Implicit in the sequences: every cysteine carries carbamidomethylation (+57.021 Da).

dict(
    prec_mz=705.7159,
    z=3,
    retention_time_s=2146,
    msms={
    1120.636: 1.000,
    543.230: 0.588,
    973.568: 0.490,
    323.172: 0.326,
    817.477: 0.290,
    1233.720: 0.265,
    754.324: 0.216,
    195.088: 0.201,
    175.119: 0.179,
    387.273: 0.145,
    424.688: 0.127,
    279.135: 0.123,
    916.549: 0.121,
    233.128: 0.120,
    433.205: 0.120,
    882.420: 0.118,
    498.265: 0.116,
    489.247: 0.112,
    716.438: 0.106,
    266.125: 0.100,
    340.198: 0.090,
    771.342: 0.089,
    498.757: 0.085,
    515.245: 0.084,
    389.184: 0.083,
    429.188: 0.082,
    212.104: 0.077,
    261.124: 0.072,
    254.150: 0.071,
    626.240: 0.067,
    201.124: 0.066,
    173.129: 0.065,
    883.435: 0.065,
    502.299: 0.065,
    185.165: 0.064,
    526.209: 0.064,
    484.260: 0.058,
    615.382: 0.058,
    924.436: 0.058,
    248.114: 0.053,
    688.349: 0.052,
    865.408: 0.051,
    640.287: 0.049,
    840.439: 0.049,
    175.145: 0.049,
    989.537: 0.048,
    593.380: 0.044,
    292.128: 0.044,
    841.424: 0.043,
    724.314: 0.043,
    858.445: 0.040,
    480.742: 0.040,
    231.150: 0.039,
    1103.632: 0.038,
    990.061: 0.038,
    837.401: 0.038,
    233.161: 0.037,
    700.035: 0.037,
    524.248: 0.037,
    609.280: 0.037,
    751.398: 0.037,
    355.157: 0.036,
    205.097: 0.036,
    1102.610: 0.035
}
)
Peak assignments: y10 (1120.636), b5 (543.230), y9 (973.568), y7 (817.477), y11 (1233.720), b7 (754.324), b2 (195.088), y1 (175.119), y3 (387.273), y8 (916.549), b8-NH3^2+ (433.205), b8 (882.420), b9-H2O^2+ (489.247), y6 (716.438), b3 (266.125), int(PNK) (340.198), b4 (429.188), int(NP) (212.104), int(VT) (201.124), int(VT-CO) (173.129), y4 (502.299), b5-NH3 (526.209), y5 (615.382), b3-H2O (248.114), b6 (640.287), y18^2+ (989.537), int(GAY) (292.128), prec-NH3^3+ (700.035), int(FG) (205.097)
Peptide call: HGAYNPNKIFGVTTLDIVR, 0.99
Molecular formula: C96H151N27O27
Monoisotopic mass: 2114.1273 Da
Matched intensity: 67%
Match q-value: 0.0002
Neutral mass: 2114.126 Da
Stretches of unproven order: I17-V18

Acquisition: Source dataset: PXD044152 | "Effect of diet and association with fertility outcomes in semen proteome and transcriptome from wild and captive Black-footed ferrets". The biological material was derived from Mustela nigripes. Recorded for this sample: material: semen (pooled by diet group); method: C18 nanoLC 60 min, Orbitrap Exploris 480, data-dependent acquisition. Protease for the digest: trypsin.